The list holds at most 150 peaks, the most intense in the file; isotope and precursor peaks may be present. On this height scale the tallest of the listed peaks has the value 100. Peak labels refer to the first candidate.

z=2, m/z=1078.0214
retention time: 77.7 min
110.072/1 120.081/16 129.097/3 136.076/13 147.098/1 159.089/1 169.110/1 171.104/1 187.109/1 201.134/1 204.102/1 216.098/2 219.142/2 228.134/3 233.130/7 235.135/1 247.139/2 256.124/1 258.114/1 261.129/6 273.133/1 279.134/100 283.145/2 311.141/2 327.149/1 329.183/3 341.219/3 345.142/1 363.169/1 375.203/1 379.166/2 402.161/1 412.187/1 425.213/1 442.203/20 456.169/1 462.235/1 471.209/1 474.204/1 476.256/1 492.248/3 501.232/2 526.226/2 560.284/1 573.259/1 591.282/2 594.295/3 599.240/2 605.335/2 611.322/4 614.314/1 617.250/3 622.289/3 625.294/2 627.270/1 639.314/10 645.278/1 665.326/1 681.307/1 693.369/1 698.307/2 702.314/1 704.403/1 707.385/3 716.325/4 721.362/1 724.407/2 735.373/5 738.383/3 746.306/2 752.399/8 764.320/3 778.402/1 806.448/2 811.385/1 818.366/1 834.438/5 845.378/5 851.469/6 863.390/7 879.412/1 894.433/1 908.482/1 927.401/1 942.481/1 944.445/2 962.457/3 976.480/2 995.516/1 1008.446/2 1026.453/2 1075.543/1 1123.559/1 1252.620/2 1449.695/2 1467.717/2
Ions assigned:
ion	m/z
y2	279.134
y3	442.203
b2	311.141
b3	412.187
b4	526.226
b5	639.314
b6	752.399
b7	851.469
b8	908.482
b9	995.516
b10	1123.559
b11	1252.620
b14	1467.717
b5-NH3	622.289
b6-NH3	735.373
b7-NH3	834.438
b14-H2O	1449.695
a2	283.145
a5	611.322
a6	724.407
int TN	216.098
int NL	228.134
int TNL	329.183
int NLI	341.219
int SQE	345.142
int SGAF	363.169
int GAFV	375.203
int GSQE	402.161
int YTNL	492.248
imm F	120.081
imm Y	136.076
Call: FYTNLIVGSQESGAFVYPY
Reliability: near certain
Modifications: none; Molecular formula: C103H143N21O30; Monoisotopic mass: 2154.0310 Da; Precursor error: -1.3 ppm; Matched intensity: 66%; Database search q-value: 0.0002; Precursor neutral mass: 2154.028 Da; Peptide ends: one end was not made by the enzyme

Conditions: The protease here was trypsin.